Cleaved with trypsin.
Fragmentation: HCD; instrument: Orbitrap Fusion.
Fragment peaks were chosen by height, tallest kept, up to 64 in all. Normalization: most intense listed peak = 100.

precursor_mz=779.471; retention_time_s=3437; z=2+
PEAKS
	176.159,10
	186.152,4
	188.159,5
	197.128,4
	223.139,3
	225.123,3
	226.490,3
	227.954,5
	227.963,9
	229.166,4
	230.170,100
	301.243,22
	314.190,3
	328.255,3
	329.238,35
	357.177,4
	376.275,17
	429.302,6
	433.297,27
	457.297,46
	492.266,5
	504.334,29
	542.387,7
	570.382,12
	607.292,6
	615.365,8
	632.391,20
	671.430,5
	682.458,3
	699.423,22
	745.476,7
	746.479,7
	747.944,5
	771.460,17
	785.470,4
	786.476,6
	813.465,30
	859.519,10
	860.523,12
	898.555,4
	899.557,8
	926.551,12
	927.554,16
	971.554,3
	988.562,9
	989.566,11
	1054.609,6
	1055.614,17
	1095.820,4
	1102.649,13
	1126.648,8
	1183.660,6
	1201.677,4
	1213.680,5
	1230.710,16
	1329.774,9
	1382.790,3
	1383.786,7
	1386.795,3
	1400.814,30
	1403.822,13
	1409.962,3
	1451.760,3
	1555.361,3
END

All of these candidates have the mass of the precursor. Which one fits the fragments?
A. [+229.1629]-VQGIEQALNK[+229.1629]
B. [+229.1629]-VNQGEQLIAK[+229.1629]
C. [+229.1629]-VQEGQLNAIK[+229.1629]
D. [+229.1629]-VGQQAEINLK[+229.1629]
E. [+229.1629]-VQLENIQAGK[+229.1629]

The answer is E. Count of matched b and y ions: 4 for A, 3 for B, 4 for C, 3 for D and 14 for E.

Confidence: secure
Assignments: 230.170 is intact tag | 301.243 is a1 | 329.238 is b1 | 357.177 is LEN internal | 376.275 is y1 | 429.302 is a2 | 433.297 is y2 | 457.297 is b2 | 504.334 is y3 | 542.387 is a3 | 570.382 is b3 | 632.391 is y4 | 671.430 is a4 | 699.423 is b4 | 745.476 is y5 | 785.470 is a5 | 813.465 is b5 | 859.519 is y6 | 898.555 is a6 | 926.551 is b6 | 988.562 is y7 | 989.566 is y7 13C | 1054.609 is b7